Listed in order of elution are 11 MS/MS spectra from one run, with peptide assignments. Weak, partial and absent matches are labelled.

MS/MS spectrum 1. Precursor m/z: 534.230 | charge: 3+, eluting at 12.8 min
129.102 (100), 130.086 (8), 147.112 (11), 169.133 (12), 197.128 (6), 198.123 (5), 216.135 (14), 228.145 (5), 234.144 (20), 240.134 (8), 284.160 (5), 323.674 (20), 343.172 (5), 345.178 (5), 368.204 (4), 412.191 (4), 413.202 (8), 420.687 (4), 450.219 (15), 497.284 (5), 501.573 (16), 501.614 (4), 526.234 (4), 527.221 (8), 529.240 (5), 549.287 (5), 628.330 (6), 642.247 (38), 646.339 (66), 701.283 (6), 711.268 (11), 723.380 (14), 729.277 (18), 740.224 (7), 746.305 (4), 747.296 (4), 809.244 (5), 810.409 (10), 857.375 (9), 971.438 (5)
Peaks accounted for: y1-H2O (129.10), y1-NH3 (130.09), y1 (147.11), int. PV-CO (169.13), int. PV (197.13), y2-H2O (216.14), b2 (228.15), y2 (234.14), int. PVS (284.16), y6²⁺ (323.67), b3 (343.17), y3-H2O (345.18), b4-H3PO4 (412.19), int. PVSE (413.20), y4 (450.22), p-H3PO4³⁺ (501.57), b5-H3PO4 (527.22), y5 (549.29), y6-H2O (628.33), b6-H3PO4 (642.25), y6 (646.34), b7-H3PO4 (729.28), b6 (740.22), b7-H2O (809.24), b8-H3PO4 (857.38)
Possible identities:
- RADS(+79.97)DDSKPVSESK, 98%
Mods: phosphorylation on S4
Elemental formula: C60H102N19O30P
From protein: Nuclear/nucleolar GTPase 2 (AXG93_4343s1040, A0A176VU66)
Residues: 607-620
Species: Marchantia polymorpha
Measured neutral mass: 1599.668 Da
Order not shown by the fragments: R1-A2, S4-D6, S7-K8, S11-E12

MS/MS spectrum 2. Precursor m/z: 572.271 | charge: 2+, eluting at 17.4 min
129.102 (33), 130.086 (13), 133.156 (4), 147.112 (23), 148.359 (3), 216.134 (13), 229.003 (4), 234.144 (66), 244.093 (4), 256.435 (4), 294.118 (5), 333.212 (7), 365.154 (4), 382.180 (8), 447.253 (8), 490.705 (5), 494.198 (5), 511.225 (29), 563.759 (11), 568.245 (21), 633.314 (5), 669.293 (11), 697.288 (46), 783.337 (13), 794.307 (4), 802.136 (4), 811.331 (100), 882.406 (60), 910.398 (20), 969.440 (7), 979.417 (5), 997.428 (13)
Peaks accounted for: y1-H2O (129.10), y1-NH3 (130.09), y1 (147.11), y2-H2O (216.13), y2 (234.14), int. EN (244.09), b3-NH3 (294.12), y3 (333.21), b4-NH3 (365.15), b4 (382.18), y4 (447.25), b10-NH3²⁺ (490.71), b5-NH3 (494.20), b5 (511.23), p-NH3²⁺ (563.76), b6 (568.25), y6 (633.31), a7 (669.29), b7 (697.29), a8 (783.34), b8-NH3 (794.31), b8 (811.33), a9 (882.41), b9 (910.40), a10 (969.44), b10-H2O (979.42), b10 (997.43)
Possible identities:
- RN(-17.03)GAEGENVSK, 70%
- none of these, 30%
Measured neutral mass: 1142.527 Da

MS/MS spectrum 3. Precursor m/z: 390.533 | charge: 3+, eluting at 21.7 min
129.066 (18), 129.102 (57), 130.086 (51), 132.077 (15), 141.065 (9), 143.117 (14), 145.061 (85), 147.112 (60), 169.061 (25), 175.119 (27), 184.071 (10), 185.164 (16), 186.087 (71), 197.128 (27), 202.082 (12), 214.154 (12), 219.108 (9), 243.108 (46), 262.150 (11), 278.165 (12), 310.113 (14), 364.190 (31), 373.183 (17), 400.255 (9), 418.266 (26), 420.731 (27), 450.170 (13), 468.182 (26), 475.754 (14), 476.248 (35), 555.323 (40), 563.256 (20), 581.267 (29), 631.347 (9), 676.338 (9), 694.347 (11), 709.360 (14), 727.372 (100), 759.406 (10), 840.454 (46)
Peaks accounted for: y1-H2O (129.10), y1-NH3 (130.09), b2 (145.06), y1 (147.11), b3-H2O (184.07), int. GQ (186.09), b3 (202.08), int. GGQ (243.11), y5²⁺ (278.17), int. GDH (310.11), y7²⁺ (364.19), y4-H2O (400.26), y4 (418.27), y8²⁺ (420.73), y9-H2O²⁺ (475.75), y9-NH3²⁺ (476.25), y5 (555.32), y7-H2O (709.36), y7 (727.37), y8 (840.45)
Possible identities:
- SGGQIGDHGTIK, 99%
Mods: none
Elemental formula: C48H80N16O18
Measured neutral mass: 1168.577 Da
Specificity: one end was not made by the enzyme
Order not shown by the fragments: S1-G2, G6-D7, G9-I11

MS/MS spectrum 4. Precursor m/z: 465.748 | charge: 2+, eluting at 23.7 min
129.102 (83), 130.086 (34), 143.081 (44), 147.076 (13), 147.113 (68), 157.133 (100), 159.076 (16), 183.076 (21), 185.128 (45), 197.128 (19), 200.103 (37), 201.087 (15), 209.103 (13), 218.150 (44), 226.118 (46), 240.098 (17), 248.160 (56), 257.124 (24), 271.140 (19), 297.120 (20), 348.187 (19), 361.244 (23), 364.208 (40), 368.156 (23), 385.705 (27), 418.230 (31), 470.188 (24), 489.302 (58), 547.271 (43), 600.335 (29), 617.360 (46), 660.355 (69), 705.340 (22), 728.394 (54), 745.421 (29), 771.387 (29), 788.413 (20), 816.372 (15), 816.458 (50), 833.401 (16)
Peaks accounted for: y1-H2O (129.10), y1-NH3 (130.09), b2 (143.08), y1 (147.11), y2 (218.15), b3 (271.14), y7-H2O²⁺ (385.71), y4 (418.23), y5 (547.27), y6 (660.36), y7-NH3 (771.39), y7 (788.41)
Possible identities:
- AAQLEAEAK, 99%
Mods: none
Elemental formula: C39H67N11O15
From protein: NAD(P)-binding domain-containing protein (AXG93_960s1210, A0A176VIE5)
Residues: 481-489
Species: Marchantia polymorpha
Measured neutral mass: 929.481 Da
Specificity: one end was not made by the enzyme
Order not shown by the fragments: A6-E7

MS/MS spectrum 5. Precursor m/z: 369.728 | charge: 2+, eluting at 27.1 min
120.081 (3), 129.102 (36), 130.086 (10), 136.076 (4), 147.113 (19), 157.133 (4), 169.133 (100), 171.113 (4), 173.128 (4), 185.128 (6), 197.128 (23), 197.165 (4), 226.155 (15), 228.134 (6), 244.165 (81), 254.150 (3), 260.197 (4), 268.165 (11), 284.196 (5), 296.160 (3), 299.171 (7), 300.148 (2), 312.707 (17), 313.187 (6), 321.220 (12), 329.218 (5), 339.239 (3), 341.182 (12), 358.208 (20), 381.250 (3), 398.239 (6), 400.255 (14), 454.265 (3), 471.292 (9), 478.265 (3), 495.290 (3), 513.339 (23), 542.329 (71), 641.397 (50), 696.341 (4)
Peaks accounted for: y1-H2O (129.10), y1-NH3 (130.09), y1 (147.11), int. AL-CO (157.13), a2 (169.13), int. VA (171.11), int. AL (185.13), b2 (197.13), y2-H2O (226.16), int. LN (228.13), y2 (244.17), b3 (268.17), int. VAL (284.20), int. ALN (299.17), y3-NH3 (341.18), y3 (358.21), b4 (381.25), int. VALN (398.24), y4-NH3 (454.27), y4 (471.29), b5-NH3 (478.27), b5 (495.29), y5 (542.33), y6 (641.40)
Possible identities:
- PVALNPK, 99%
Mods: none
Elemental formula: C34H59N9O9
From protein: Nitrate reductase (AXG93_3217s1190, A0A176VXJ2)
Residues: 844-850
Species: Marchantia polymorpha
Measured neutral mass: 737.441 Da
Order not shown by the fragments: none

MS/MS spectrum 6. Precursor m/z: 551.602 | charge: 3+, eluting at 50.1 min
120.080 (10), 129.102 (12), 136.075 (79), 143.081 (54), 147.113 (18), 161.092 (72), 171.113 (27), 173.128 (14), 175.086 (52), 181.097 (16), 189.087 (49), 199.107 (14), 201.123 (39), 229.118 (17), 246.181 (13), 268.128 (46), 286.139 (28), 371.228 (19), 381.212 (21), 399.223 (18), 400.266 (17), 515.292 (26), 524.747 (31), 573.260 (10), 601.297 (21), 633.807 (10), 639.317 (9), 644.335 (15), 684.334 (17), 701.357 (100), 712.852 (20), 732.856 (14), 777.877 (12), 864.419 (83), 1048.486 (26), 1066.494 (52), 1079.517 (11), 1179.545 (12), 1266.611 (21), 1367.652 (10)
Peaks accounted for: y1-H2O (129.10), imm Y (136.08), y1 (147.11), a2 (161.09), int. TP-CO (171.11), int. SI-CO (173.13), int. TP-H2O (181.10), b2 (189.09), int. TP (199.11), int. SI (201.12), b3-H2O (268.13), b3 (286.14), int. PTSI (399.22), y3 (400.27), y4 (515.29), y8-H2O²⁺ (524.75), int. PTSIW(+15.99) (601.30), y10²⁺ (633.81), y5 (644.34), y11²⁺ (684.33), y6 (701.36), y12²⁺ (732.86), y7 (864.42), y8-H2O (1048.49), y8 (1066.49), y10 (1266.61), y11 (1367.65)
Possible identities:
- STPTSIW(+15.99)YGEDRPK, 90%
Mods: oxidation on W7
Elemental formula: C73H109N19O25
Measured neutral mass: 1651.784 Da
Order not shown by the fragments: S1-T2, S5-I6, R12-P13

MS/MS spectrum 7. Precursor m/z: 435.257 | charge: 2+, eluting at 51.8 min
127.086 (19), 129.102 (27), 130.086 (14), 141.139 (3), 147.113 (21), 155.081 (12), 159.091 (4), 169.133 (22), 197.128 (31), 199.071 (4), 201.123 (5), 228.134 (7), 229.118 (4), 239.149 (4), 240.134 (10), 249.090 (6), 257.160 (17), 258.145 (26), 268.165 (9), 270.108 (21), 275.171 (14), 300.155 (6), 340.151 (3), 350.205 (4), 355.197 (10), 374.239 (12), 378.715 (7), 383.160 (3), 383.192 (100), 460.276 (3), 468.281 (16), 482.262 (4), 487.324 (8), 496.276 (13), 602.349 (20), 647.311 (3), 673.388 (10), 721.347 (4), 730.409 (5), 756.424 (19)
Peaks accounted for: y1-H2O (129.10), y1-NH3 (130.09), y1 (147.11), a2 (169.13), b2 (197.13), int. DI-CO (201.12), int. VQ (228.13), int. DI (229.12), y2-H2O (257.16), y2-NH3 (258.15), b3 (268.17), y2 (275.17), int. ADI (300.16), a4 (355.20), y3 (374.24), b4 (383.19), a5 (468.28), y4 (487.32), b5 (496.28), y5 (602.35), y6 (673.39), y7 (730.41)
Possible identities:
- (+26.02)-LGADIVQK, 90%
Mods: an acetaldehyde adduct on the N-terminus
From protein: RuBisCO large subunit-binding protein subunit alpha, chloroplastic (AXG93_509s1240, A0A176WBB0)
Residues: 503-510
Species: Marchantia polymorpha
Measured neutral mass: 868.499 Da
Order not shown by the fragments: none

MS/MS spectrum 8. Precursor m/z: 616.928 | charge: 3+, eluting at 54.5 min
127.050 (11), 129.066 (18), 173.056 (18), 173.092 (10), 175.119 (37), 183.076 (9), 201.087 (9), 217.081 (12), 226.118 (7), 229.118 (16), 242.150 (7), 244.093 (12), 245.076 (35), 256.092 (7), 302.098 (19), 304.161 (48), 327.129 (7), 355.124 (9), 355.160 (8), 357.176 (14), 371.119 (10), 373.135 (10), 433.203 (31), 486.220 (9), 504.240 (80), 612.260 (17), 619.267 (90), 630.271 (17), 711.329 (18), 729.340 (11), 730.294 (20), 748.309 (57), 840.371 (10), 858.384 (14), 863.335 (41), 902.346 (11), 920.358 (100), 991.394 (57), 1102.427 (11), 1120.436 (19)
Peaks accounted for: b2 (129.07), int. GD (173.06), int. EA-CO (173.09), y1 (175.12), int. EA-H2O (183.08), int. EA (201.09), int. DE-CO (217.08), int. LD (229.12), b3 (242.15), int. AGD (244.09), int. DE (245.08), int. DEG (302.10), y2 (304.16), b4 (357.18), int. EAGD (373.14), y3 (433.20), b5 (486.22), y4 (504.24), b7-H2O (612.26), y5 (619.27), b7 (630.27), b8-H2O (711.33), b8 (729.34), y6-H2O (730.29), y6 (748.31), b9-H2O (840.37), b9 (858.38), y7 (863.34), y8-H2O (902.35), y8 (920.36), y9 (991.39), y10-H2O (1102.43), y10 (1120.44)
Possible identities:
- AGLDEGSVEAGDEDAEER, 99%
Mods: none
Elemental formula: C72H113N21O36
Measured neutral mass: 1847.762 Da
Specificity: one end was not made by the enzyme
Order not shown by the fragments: A1-G2, G6-S7

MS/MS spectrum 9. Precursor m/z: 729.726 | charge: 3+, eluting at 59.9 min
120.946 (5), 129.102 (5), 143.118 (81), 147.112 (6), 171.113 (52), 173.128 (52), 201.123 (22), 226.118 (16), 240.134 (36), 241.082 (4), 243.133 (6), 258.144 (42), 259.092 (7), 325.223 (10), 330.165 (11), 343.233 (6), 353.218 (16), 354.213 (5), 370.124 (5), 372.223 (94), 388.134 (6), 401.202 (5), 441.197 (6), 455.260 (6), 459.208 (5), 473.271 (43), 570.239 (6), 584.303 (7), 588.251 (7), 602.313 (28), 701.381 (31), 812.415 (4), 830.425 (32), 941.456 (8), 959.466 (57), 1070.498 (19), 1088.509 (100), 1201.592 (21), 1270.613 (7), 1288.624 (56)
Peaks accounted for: y1-H2O (129.10), y1 (147.11), b2-H2O (240.13), b2 (258.14), a3 (343.23), b3-H2O (353.22), y6 (701.38)
Possible identities:
- EKLELDLTLSSVSAAKEEPK, 30%
- GAEATSSGKPPVTASAVSNITIK selected as M+1, 5%
- none of these, 65%
The fragments do not clearly separate these candidates.
Measured neutral mass: 2186.156 Da

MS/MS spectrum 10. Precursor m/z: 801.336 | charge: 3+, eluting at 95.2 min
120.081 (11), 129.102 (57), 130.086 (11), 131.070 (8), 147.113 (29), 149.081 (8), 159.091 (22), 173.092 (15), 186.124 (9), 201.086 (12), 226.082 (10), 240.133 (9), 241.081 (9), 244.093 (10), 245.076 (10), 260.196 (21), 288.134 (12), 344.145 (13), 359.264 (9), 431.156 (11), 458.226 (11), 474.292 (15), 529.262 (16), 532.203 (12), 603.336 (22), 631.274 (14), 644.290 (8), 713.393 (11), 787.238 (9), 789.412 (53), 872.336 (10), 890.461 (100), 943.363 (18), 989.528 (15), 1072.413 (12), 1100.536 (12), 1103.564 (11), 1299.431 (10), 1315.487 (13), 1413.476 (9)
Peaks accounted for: y1-H2O (129.10), y1-NH3 (130.09), y1 (147.11), imm W (159.09), a2 (173.09), b2 (201.09), int. EN-H2O (226.08), int. EN (244.09), int. DE (245.08), y2 (260.20), int. TW (288.13), int. EDV (344.15), y3 (359.26), int. WED (431.16), b4 (458.23), y4 (474.29), b5 (529.26), int. TWED (532.20), y5 (603.34), b6 (644.29), y6 (789.41), y7 (890.46), b9-H3PO4 (943.36), y8 (989.53), b10-H3PO4 (1072.41), y9 (1103.56), b11 (1299.43), b12-H3PO4 (1315.49), b12 (1413.48)
Possible identities:
- AEKEADS(+79.97)DDEENVTWEDVLK, 95%
Mods: phosphorylation on S7
Elemental formula: C97H149N24O45P
From protein: Nuclear/nucleolar GTPase 2 (AXG93_4343s1040, A0A176VU66)
Residues: 558-577
Species: Marchantia polymorpha
Measured neutral mass: 2400.986 Da
Order not shown by the fragments: A1-E2, K3-E4, S7-E11

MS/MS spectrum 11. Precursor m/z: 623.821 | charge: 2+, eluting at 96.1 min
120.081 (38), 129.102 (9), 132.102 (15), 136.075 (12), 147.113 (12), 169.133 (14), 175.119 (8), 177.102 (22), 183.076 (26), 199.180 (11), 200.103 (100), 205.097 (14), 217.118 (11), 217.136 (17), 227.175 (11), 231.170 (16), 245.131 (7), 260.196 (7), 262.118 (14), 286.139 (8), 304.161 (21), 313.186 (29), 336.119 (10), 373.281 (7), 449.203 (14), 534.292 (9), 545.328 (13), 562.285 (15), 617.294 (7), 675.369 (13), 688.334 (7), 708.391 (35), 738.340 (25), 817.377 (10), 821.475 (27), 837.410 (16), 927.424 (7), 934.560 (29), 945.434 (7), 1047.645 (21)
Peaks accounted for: y1 (132.10), a2 (217.14), y2 (231.17), b2 (245.13), b6 (617.29), b7 (688.33), b8 (817.38), b10-H2O (927.42), b10 (945.43)
Possible identities:
- LMTEAAAEAGAVL, 90%
Mods: none
Elemental formula: C53H91N13O19S
Measured neutral mass: 1245.627 Da
Specificity: one end was not made by the enzyme
Order not shown by the fragments: L1-M2, T3-A6, A9-G10

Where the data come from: Source species: Marchantia polymorpha. Protein cleavage by trypsin. Instrument and fragmentation method: Orbitrap Exploris 480, HCD.